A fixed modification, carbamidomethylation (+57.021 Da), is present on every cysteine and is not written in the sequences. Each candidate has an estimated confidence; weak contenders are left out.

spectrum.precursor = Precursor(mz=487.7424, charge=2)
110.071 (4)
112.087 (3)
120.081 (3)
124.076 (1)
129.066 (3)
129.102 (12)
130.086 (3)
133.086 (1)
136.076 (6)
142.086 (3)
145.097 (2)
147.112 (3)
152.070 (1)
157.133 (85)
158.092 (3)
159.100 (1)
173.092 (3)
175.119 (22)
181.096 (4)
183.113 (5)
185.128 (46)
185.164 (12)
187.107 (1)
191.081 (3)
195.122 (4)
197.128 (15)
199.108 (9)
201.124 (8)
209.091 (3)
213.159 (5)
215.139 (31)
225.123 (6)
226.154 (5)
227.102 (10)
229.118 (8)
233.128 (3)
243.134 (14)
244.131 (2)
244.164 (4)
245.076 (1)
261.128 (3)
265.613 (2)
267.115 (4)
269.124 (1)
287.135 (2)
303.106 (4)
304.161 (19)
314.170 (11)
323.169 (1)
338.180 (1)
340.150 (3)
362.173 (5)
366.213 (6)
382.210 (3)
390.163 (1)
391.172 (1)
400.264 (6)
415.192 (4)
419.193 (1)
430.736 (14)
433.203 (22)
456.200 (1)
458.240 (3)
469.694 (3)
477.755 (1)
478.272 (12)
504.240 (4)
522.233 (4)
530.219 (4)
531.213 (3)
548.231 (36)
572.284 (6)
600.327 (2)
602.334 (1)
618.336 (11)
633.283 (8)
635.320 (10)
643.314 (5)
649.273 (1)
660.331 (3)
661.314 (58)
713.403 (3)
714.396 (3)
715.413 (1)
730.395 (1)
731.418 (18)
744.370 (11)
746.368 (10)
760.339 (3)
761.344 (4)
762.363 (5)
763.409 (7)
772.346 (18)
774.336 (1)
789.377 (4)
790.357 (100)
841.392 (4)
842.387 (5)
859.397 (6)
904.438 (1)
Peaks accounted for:
* 112.087 = imm(R-NH3)
* 157.133 = a2
* 158.092 = y1-NH3
* 175.119 = y1
* 185.128 = b2
* 201.124 = int(LD-CO)
* 215.139 = int(LE-CO)
* 225.123 = int(LE-H2O)
* 229.118 = int(LD)
* 243.134 = int(LE)
* 245.076 = int(DQ[Deamidated])
* 265.613 = y4-H2O 2+
* 287.135 = y2-NH3
* 304.161 = y2
* 314.170 = b3
* 415.192 = y3-H2O
* 433.203 = y3
* 530.219 = y4-H2O
* 548.231 = y4
* 661.314 = y5
* 772.346 = y6-H2O
* 790.357 = y6
Candidate peptides:
- ALELDQ[Deamidated]ER (confident)
Modifications: deamidation on Q6
Formula: C40H67N11O17
Precursor mass error: -1.4 ppm
Intensity explained: 58%
Bonds covered: 6 of 7
Taxon: Homo sapiens
Precursor neutral mass: 973.470 Da
Stretches of unproven order: A1-L2

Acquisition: Species sampled: Homo sapiens. Proteins were proteolysed with trypsin. The spectra were recorded with HCD fragmentation.